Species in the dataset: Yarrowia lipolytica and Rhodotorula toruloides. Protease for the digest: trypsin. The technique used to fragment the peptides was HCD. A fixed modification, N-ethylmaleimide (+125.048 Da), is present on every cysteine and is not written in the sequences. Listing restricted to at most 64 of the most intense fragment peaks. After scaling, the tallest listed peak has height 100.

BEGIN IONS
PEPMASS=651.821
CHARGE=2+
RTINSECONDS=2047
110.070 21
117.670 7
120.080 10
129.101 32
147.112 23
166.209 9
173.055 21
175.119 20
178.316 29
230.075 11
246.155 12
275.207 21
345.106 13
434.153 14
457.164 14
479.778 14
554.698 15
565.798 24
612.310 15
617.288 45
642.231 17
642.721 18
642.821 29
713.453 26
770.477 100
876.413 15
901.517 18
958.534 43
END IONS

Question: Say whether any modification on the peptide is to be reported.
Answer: No.

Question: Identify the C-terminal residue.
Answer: Lysine [K].

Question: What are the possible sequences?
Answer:
1) GDGDGMGPEIVKK (0.99)

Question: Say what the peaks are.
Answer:
ion	m/z
y1-H2O	129.101
y1	147.112
b2	173.055
b3	230.075
y2	275.207
b4	345.106
y9²⁺	479.778
y11²⁺	565.798
parent-H2O²⁺	642.821
y6	713.453
y7	770.477
y8	901.517
y9	958.534

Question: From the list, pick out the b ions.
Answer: b2, b3 and b4.

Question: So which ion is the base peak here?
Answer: m/z 770.477 = y7; the last 7 residues (GPEIVKK), charge 1+.

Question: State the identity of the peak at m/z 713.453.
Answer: You are looking at y6 at m/z 713.453, which corresponds to the last 6 residues (PEIVKK), charge 1+.